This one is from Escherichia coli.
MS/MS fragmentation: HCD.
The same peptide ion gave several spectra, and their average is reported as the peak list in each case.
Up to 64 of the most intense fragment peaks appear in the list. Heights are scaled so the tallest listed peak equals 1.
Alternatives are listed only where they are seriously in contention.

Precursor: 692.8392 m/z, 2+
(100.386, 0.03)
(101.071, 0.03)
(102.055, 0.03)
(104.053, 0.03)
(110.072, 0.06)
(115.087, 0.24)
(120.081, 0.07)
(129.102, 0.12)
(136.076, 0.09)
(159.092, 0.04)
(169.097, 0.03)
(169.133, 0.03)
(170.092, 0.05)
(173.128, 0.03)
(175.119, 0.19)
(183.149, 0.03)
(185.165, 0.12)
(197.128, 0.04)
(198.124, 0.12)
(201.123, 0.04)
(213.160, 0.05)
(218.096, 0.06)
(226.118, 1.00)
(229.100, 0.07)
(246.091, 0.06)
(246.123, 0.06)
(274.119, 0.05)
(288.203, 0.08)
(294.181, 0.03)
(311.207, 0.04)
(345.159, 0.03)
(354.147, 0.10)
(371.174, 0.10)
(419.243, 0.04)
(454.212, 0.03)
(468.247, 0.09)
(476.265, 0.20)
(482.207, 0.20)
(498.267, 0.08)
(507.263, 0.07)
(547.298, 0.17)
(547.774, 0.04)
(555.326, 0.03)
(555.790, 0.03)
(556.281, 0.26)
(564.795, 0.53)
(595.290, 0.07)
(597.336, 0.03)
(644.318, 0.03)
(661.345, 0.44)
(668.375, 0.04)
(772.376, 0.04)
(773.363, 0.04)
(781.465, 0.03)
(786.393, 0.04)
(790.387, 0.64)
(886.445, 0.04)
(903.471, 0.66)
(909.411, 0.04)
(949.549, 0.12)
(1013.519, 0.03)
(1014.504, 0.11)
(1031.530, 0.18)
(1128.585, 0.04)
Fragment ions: {"imm Q": 101.07, "imm E": 102.06, "imm M": 104.05, "y1": 175.12, "internal-PQ-CO": 198.12, "internal-PQ": 226.12, "a2": 229.10, "y2": 288.20, "b3": 354.15, "y3": 419.24, "a4": 454.21, "internal-PQLE": 468.25, "y4": 476.27, "b4": 482.21, "y9-H2O^2": 507.26, "y5": 547.30, "y10-H2O^2": 555.79, "y10-NH3^2": 556.28, "y10^2": 564.80, "b5": 595.29, "y6-NH3": 644.32, "y6": 661.35, "y7-H2O": 772.38, "y7-NH3": 773.36, "y7": 790.39, "y8-NH3": 886.45, "y8": 903.47, "b8": 909.41, "y9-H2O": 1013.52, "y9-NH3": 1014.50, "y9": 1031.53, "y10": 1128.59}
Top hit: C[Pyro-carbamidomethyl]LPQLENAGMLR, 0.99
Share of listed intensity explained: 75% | Bonds covered: 10 of 11 | Protein match: Ribosome-binding ATPase YchF (ychF, P0ABU2) | Protein positions: 168-179 | Stretches of unproven order: C1-L2